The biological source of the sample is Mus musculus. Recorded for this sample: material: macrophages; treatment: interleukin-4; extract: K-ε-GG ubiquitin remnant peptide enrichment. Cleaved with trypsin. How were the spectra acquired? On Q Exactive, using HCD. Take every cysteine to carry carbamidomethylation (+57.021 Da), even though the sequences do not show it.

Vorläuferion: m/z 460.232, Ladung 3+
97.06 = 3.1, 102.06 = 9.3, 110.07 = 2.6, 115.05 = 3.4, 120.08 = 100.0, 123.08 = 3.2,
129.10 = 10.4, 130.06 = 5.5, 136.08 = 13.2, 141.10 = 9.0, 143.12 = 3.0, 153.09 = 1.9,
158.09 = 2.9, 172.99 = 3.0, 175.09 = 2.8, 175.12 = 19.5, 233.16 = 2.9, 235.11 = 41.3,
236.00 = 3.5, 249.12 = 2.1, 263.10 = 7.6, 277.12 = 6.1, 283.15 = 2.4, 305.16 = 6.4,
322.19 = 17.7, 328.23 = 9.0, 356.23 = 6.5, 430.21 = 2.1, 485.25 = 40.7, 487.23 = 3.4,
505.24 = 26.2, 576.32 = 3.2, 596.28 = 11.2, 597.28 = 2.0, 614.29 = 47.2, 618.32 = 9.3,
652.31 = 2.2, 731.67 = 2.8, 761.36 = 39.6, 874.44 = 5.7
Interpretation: DFK(+114.04)IFEYFR
Est. probability: 99%
Matched intensity: 85%
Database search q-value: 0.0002
Protein: H(+)/Cl(-) exchange transporter 7 (Clcn7, O70496)
Protein's organism: Mus musculus
Precursor neutral mass: 1377.674 Da
Residues whose order the peaks leave open: D1-F2
What each peak is:
120.08 → Imm-F
614.29 → y4
235.11 → a2
485.25 → y3
761.36 → y5
505.24 → b3
175.12 → y1
322.19 → y2
136.08 → Imm-Y
596.28 → y4-H2O
102.06 → Imm-E
618.32 → b4
328.23 → int. K(+114.04)I-CO
263.10 → b2
356.23 → int. K(+114.04)I
305.16 → y2-NH3
277.12 → int. FE
487.23 → b3-H2O
158.09 → y1-NH3
249.12 → int. FE-CO